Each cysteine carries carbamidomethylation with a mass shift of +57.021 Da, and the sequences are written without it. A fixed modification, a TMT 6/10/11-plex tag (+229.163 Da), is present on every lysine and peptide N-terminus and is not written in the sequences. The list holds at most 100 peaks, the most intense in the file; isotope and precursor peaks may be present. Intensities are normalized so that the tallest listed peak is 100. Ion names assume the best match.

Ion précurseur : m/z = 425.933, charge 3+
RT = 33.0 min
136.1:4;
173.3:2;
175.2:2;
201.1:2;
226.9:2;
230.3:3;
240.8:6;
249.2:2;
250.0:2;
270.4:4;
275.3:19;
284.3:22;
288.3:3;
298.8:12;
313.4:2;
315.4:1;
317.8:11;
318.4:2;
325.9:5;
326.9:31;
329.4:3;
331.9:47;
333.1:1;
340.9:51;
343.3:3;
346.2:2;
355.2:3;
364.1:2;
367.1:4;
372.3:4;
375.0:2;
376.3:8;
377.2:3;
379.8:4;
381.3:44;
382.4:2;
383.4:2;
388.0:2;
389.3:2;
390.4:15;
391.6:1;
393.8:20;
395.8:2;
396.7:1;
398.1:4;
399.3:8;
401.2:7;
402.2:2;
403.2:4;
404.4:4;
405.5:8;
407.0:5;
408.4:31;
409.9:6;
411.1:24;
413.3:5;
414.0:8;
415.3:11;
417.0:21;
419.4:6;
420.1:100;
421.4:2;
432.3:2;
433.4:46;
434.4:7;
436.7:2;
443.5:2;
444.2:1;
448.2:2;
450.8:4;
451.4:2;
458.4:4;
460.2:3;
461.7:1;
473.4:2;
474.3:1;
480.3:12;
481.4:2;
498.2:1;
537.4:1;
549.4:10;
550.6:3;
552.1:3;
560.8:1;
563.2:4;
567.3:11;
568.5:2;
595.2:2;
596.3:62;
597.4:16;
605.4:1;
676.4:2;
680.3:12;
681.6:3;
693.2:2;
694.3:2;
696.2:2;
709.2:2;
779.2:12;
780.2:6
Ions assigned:
| m/z | ion |
|---|---|
| 376.3 | y1 |
| 433.4 | y2 |
| 596.3 | y3 |
| 298.8 | y3^2 |
| 355.2 | y4^2 |
| 343.3 | b1 |
| 480.3 | b2 |
| 567.3 | b3 |
| 284.3 | b3^2 |
| 680.3 | b4 |
| 340.9 | b4^2 |
| 450.8 | b6^2 |
| 415.3 | y2-H2O |
| 549.4 | b3-H2O |
| 331.9 | b4-H2O^2 |
| 420.1 | prec-H2O^3 |
| 136.1 | imm(Y) |
| 377.2 | y1+i |
| 434.4 | y2+i |
| 481.4 | b2+i |
| 568.5 | b3+i |
| 597.4 | y3+i |
Call: IHSLYGK [0.99]
Mods: only the fixed ones
Matched intensity: 51%
Neutral mass: 1274.777 Da

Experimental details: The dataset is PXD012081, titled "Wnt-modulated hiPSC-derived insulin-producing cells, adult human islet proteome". The biological material was derived from Homo sapiens. Sample conditions: run type: fraction series; material: hiPSC-derived pancreatic endocrine cells and adult pancreatic islets (mixed in TMT pool); extract: basic pH reversed-phase peptide fraction. Enzymatic digestion was performed using trypsin. Fragmentation by CID; spectra measured on Orbitrap Fusion. Fragments were measured at unit resolution, so match them within 0.5 m/z.